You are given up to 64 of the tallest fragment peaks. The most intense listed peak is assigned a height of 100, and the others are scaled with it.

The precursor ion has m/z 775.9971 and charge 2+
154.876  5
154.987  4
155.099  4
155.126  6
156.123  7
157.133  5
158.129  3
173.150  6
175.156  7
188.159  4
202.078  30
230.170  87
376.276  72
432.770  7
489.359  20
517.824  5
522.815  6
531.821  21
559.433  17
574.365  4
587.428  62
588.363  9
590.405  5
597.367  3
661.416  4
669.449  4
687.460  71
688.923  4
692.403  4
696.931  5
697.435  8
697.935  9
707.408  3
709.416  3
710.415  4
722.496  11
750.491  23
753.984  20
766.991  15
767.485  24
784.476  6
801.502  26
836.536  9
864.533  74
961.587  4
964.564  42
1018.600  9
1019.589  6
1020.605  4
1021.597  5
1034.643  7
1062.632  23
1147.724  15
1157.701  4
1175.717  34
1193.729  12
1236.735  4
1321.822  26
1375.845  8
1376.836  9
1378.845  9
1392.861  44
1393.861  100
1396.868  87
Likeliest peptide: (tmt)-K(tmt)YNPTIK(tmt) (tentative, 60%); (tmt)-K(tmt)YNPTLK(tmt) (speculative, 35%)
Leucine and isoleucine cannot be told apart here.
Neutral mass: 1549.980 Da
Assigned peaks, assuming the first: 230.17 -> whole tag, 376.28 -> y1, 489.36 -> y2, 522.82 -> b5-H2O²⁺, 531.82 -> b5²⁺, 559.43 -> a1, 587.43 -> b1, 588.36 -> b6²⁺, 590.41 -> y3, 669.45 -> y4-H2O, 687.46 -> y4, 722.50 -> a2, 750.49 -> b2, 766.99 -> precursor-H2O²⁺, 767.49 -> precursor-NH3²⁺, 784.48 -> y5-NH3, 801.50 -> y5, 836.54 -> a3, 864.53 -> b3, 961.59 -> b4, 964.56 -> y6, 1034.64 -> a5, 1062.63 -> b5, 1147.72 -> a6, 1157.70 -> b6-H2O, 1175.72 -> b6

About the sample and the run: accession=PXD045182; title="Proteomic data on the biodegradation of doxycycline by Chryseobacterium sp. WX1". Species: Chryseobacterium sp. P567. Recorded for this sample: strain: WX1; material: cells; time: 24 h; medium: doxycycline degradation medium. The protease used was trypsin. Note that the data were acquired on Orbitrap Exploris 480 with HCD fragmentation.